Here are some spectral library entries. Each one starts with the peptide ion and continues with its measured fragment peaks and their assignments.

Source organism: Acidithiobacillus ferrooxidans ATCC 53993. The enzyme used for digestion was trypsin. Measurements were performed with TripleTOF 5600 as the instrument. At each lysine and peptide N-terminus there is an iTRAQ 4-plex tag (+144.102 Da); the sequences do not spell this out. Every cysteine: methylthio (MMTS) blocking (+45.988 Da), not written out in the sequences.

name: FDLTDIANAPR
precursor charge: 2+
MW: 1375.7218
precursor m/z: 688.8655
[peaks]
145.1107  1262 intact tag
175.1207  325 y1
255.1462  2546 y2-17
264.1848  654 a1
272.1734  1142 y2
292.1794  1011 b1
312.1573  349 internal DLT-18
326.1863  651 y3-17
330.1649  592 internal DLT
335.2206  645
343.2090  769 y3
407.2051  5635 b2
440.2260  631 y4-17
443.2688  373
445.1909  431 internal DLTD
457.2514  525 y4
492.2942  657 a3
520.2853  1801 b3
528.2865  1423 y5
592.2597  505
603.3271  756 b4-18
621.3380  406 b4
641.3723  6201 y6
718.3553  595 b5-18
736.3631  4673 b5
756.3936  2362 y7
813.4273  395
849.4473  1080 b6
857.4465  4084 y8
920.4840  953 b7
970.5255  4512 y9
1034.5251  415 b8
1068.5359  466 y10-17
1085.5592  5190 y10
1105.5719  442 b9
1188.6177  446
1214.6150  701
1232.6315  10000
1358.7169  465
1376.7273  6782 p
Match probability: 99%

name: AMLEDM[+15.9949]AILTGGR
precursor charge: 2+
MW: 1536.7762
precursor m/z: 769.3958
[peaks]
145.1109  2815
188.1489  2695 a1
216.1455  3186 b1
272.1460  1758
289.1614  2278 y3
347.1864  5073 b2
373.1840  2068 y4-17
390.2114  2174 y4
432.2784  1801 a3
460.2675  5137 b3
503.3089  2734
571.3173  1908
589.3177  5347 b4
616.3784  2939 y6
621.3145  1567
646.3447  2759
685.3660  1932
687.4069  2717 y7
704.3416  5840 b5
715.3688  1493
747.3979  1503
750.4010  1527
787.3879  1742
816.4204  1653
851.3945  1871
858.4222  2029
885.4703  5444 y9-64
922.3956  1923 b7
971.5159  1498
995.4630  1680
1014.5095  6870
1078.5029  1469 y10
1127.6063  6211 y11-64
1258.6378  7144 y12-64
1322.6311  1947 y12
1329.6719  9771
1393.6952  3513
1473.7993  8892
1489.7362  1458
1537.7673  10000
Match probability: 99%

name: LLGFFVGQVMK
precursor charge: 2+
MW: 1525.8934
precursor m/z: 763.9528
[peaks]
110.0721  4214
120.0799  2200 imm. F
136.0749  10000
145.1097  3157 intact tag
258.1924  2433 b1
278.0617  2432
291.2160  5166 y1
292.1428  1993
348.2359  4490
363.1711  2141
422.2569  3345 y2
428.2939  2473 b3
495.3035  3228
547.3726  2302 a4
575.3638  3582 b4
683.3685  2834
706.4086  3855 y5
722.4357  2427 b5
784.4161  3330
805.4643  2568 y6
855.4542  3928
926.4948  4282
952.5451  2200 y7
1099.6161  1812 y8
1156.6338  3816 y9
1172.5740  3647
1172.5848  3965
1217.6237  2344
1217.6288  3354
1269.7197  3062 y10
1382.8000  2581
1402.7051  2045
1402.7137  2109
1420.6932  1833
1420.7072  1998
1526.8973  3694 p
1606.7931  2212
1743.8669  1936
2153.0320  1792
2153.0413  2847
Match probability: 99%